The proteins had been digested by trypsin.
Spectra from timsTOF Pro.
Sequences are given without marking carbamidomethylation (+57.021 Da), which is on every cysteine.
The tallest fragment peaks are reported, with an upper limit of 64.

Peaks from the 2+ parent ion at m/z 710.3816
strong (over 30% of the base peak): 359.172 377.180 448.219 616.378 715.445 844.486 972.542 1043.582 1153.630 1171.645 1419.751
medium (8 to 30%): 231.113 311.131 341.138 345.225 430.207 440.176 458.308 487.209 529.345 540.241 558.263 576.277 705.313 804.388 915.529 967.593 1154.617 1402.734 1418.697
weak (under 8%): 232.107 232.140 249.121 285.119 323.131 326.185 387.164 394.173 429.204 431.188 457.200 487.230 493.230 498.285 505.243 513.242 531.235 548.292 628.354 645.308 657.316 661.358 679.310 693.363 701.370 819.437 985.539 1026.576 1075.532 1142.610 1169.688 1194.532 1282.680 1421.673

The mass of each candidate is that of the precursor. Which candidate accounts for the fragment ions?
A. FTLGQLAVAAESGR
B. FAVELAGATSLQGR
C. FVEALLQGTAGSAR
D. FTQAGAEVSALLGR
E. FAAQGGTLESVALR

D; FTQAGAEVSALLGR.

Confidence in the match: 99%
Ion assignments: y2 (232.140), y3 (345.225), y4 (458.308), y5 (529.345), y6 (616.378), y7 (715.445), y8 (844.486), y9 (915.529), y10 (972.542), y11 (1043.582), y12 (1171.645), b2 (249.121), b3 (377.180), b4 (448.219), b5 (505.243), b6 (576.277), b7 (705.313), b8 (804.388), b11 (1075.532), y12-H2O (1153.630), y12-NH3 (1154.617), b2-H2O (231.113), b3-H2O (359.172), b4-H2O (430.207), b4-NH3 (431.188), b5-H2O (487.230), b6-H2O (558.263), precursor-H2O(2+) (701.370), precursor (1419.751)